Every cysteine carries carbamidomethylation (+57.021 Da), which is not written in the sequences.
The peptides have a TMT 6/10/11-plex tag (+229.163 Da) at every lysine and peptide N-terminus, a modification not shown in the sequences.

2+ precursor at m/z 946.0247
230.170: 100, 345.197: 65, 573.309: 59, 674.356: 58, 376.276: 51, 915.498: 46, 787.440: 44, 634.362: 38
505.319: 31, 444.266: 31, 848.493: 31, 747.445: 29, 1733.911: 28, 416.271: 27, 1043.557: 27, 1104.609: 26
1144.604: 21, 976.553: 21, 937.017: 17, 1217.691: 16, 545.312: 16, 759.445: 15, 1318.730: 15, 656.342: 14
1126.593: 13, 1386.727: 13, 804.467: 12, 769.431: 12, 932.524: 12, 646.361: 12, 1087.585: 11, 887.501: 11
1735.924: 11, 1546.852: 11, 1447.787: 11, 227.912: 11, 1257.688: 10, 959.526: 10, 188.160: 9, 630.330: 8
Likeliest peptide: DVETLQQTIEEK - 99%
Formula: C76[13C]8H141N17[15N]2O29 | Theoretical neutral mass: 1890.0352 Da | Precursor mass error: -0.2 ppm | Protein match: Golgin subfamily B member 1 (GOLGB1, Q14789)
Fragment assignments: 230.170 [cleaved tag] | 345.197 [b(1)] | 376.276 [y(1)] | 416.271 [a(2)] | 444.266 [b(2)] | 505.319 [y(2)] | 545.312 [a(3)] | 573.309 [b(3)] | 634.362 [y(3)] | 646.361 [a(4)] | 656.342 [b(4)-H2O] | 674.356 [b(4)] | 747.445 [y(4)] | 759.445 [a(5)] | 769.431 [b(5)-H2O] | 787.440 [b(5)] | 848.493 [y(5)] | 887.501 [a(6)] | 915.498 [b(6)] | 937.017 [precursor-H2O²⁺] | 959.526 [y(6)-NH3] | 976.553 [y(6)] | 1043.557 [b(7)] | 1087.585 [y(7)-NH3] | 1104.609 [y(7)] | 1126.593 [b(8)-H2O] | 1144.604 [b(8)] | 1217.691 [y(8)] | 1257.688 [b(9)] | 1386.727 [b(10)] | 1447.787 [y(10)] | 1546.852 [y(11)]

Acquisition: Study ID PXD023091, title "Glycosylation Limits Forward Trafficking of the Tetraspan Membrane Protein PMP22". The sample is from Homo sapiens. Digestion of the proteins employed trypsin. Precursors were fragmented using HCD.